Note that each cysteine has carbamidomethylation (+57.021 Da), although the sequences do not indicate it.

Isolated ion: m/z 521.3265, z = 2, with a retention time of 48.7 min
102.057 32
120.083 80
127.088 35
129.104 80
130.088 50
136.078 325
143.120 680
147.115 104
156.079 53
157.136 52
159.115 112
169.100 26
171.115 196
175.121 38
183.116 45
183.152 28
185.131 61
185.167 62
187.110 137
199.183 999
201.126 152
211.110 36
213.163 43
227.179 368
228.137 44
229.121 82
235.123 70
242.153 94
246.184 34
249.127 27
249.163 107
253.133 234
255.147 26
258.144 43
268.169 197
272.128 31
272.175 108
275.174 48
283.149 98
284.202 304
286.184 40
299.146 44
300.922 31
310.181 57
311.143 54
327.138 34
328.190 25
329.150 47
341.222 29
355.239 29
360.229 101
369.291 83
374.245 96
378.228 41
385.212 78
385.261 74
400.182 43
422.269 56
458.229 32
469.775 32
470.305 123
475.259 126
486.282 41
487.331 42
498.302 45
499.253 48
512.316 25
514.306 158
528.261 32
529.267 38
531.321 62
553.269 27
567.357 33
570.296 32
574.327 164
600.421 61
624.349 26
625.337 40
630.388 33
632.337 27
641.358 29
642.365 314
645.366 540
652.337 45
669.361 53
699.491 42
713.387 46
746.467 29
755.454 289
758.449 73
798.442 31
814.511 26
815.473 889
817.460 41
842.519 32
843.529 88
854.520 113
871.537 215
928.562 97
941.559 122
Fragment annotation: 129.104 y1-H2O+, 130.088 y1-NH3+, 147.115 y1+, 199.183 a2+, 227.179 b2+, 242.153 internal GIA, 246.184 y2+, 284.202 b3+, 329.150 internal VDN, 341.222 internal GIAV, 355.239 internal LGIA, 360.229 y3+, 458.229 y4-NH3+, 475.259 y4+, 512.316 precursor-H2O++, 574.327 y5+, 645.366 y6+, 758.449 y7+, 798.442 y8-NH3+, 815.473 y8+, 928.562 y9+
Possible peptides:
1. LLGIAVDNVK | 99%
Formula: C47H84N12O14
Monoisotopic mass: 1040.6230 Da
Explained intensity: 40%
Cleavages seen: 9 of 9
Neutral mass: 1040.638 Da
Order not fixed by the main ion series: none
Apparently also in the isolation window: VSVLQELPR, charge 2, m/z 520.82; its peaks: 175.121 y1+, 187.110 b2+, 272.175 y2+, 385.261 y3+, 514.306 y4+, 642.365 y5+, 755.454 y6+, 854.520 y7+, 941.559 y8+

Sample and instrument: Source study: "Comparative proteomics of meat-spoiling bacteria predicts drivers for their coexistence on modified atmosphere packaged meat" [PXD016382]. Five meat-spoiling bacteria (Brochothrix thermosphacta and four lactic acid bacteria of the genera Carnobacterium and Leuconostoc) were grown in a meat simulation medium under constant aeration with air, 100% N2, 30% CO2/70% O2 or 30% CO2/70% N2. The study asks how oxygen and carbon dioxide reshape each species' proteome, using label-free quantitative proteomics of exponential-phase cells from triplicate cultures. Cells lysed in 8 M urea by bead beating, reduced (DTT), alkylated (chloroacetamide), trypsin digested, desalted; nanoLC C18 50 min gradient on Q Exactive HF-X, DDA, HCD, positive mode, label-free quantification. The sample: material: bacterial cells; medium: meat simulation medium; time: exponential growth phase. Digestion enzyme: trypsin. Note that the data were acquired on Q Exactive HF-X with HCD fragmentation.